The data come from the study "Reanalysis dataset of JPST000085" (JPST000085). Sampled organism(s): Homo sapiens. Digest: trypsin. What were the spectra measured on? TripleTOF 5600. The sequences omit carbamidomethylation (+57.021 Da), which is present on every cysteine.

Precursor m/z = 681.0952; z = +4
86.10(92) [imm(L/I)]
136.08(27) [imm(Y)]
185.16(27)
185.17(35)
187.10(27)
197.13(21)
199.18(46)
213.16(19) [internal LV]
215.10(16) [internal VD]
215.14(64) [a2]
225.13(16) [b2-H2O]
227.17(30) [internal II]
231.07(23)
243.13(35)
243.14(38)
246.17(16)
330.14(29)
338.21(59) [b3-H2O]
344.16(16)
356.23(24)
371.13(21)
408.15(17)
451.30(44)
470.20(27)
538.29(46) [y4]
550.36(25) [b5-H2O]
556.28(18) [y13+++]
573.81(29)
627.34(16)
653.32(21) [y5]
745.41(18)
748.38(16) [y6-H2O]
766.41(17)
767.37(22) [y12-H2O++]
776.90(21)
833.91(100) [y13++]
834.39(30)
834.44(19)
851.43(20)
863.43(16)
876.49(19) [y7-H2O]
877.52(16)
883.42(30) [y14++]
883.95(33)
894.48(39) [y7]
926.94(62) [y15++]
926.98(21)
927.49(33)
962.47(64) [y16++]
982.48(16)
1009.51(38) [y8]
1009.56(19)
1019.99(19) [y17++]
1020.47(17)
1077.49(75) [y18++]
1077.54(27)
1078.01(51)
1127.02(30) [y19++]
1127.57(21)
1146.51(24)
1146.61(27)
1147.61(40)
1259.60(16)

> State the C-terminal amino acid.
K = lysine.

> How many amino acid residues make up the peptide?
Peptide length = 23 residues.

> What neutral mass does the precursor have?
2720.352 Da; that is (m/z − 1.00728) times 4.

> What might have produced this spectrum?
EIILVDDASVDEYLHDKLDEYVK - very strong

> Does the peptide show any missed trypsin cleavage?
1, namely after K17.

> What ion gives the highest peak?
Assignment for m/z 833.91: y13++, i.e. the last 13 residues (DEYLHDKLDEYVK), charge 2+.

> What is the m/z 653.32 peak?
That peak, m/z 653.32, is y5: the last 5 residues (DEYVK), charge 1+.